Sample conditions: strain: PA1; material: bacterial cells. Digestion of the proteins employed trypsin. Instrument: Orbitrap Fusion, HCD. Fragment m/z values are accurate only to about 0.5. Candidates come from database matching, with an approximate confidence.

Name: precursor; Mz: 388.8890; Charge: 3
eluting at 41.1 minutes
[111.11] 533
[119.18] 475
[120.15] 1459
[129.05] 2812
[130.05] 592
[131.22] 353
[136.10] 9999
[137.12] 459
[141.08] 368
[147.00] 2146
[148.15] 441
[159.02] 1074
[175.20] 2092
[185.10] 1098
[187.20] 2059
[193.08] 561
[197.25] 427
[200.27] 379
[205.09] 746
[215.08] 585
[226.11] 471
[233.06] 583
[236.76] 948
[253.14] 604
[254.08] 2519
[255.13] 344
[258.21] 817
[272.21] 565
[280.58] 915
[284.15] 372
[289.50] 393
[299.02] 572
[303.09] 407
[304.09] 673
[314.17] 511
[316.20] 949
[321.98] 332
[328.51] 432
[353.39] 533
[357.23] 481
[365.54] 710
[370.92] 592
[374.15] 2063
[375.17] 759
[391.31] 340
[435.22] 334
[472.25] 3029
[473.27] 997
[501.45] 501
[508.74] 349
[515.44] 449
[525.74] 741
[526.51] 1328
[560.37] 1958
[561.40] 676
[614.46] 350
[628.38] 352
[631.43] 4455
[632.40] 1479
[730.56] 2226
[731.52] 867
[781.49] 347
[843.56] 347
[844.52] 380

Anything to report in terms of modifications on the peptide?
No reportable modification.

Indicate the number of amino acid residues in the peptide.
Its length is 10 residues.

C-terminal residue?
R, arginine.

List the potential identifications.
YGTLVAWAKR
Confidence in the match: very strong

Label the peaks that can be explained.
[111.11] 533 n/a
[119.18] 475 n/a
[120.15] 1459 n/a
[129.05] 2812 n/a
[130.05] 592 n/a
[131.22] 353 n/a
[136.10] 9999 immonium Y
[137.12] 459 n/a
[141.08] 368 n/a
[147.00] 2146 n/a
[148.15] 441 n/a
[159.02] 1074 immonium W
[175.20] 2092 y1
[185.10] 1098 n/a
[187.20] 2059 n/a
[193.08] 561 n/a
[197.25] 427 n/a
[200.27] 379 n/a
[205.09] 746 n/a
[215.08] 585 n/a
[226.11] 471 n/a
[233.06] 583 n/a
[236.76] 948 n/a
[253.14] 604 n/a
[254.08] 2519 n/a
[255.13] 344 n/a
[258.21] 817 n/a
[272.21] 565 n/a
[280.58] 915 n/a
[284.15] 372 n/a
[289.50] 393 n/a
[299.02] 572 n/a
[303.09] 407 n/a
[304.09] 673 n/a
[314.17] 511 n/a
[316.20] 949 y5(2+)
[321.98] 332 n/a
[328.51] 432 n/a
[353.39] 533 n/a
[357.23] 481 n/a
[365.54] 710 n/a
[370.92] 592 n/a
[374.15] 2063 y3
[375.17] 759 n/a
[391.31] 340 n/a
[435.22] 334 b4
[472.25] 3029 n/a
[473.27] 997 n/a
[501.45] 501 y9(2+)
[508.74] 349 n/a
[515.44] 449 n/a
[525.74] 741 n/a
[526.51] 1328 n/a
[560.37] 1958 y4
[561.40] 676 y4 iso1
[614.46] 350 n/a
[628.38] 352 n/a
[631.43] 4455 y5
[632.40] 1479 y5 iso1
[730.56] 2226 y6
[731.52] 867 y6 iso1
[781.49] 347 n/a
[843.56] 347 y7
[844.52] 380 b8-H2O

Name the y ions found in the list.
y1, y3, y4, y5, y6, y7 and y9.

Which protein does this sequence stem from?
Ferritin-like domain-containing protein (BK022_08380, A0A1S1P6T4), residues 121 to 130.

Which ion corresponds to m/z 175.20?
That's y1 at m/z 175.20, in other words the last residue (R), charge 1+.

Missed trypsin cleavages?
1, C-terminal to K9.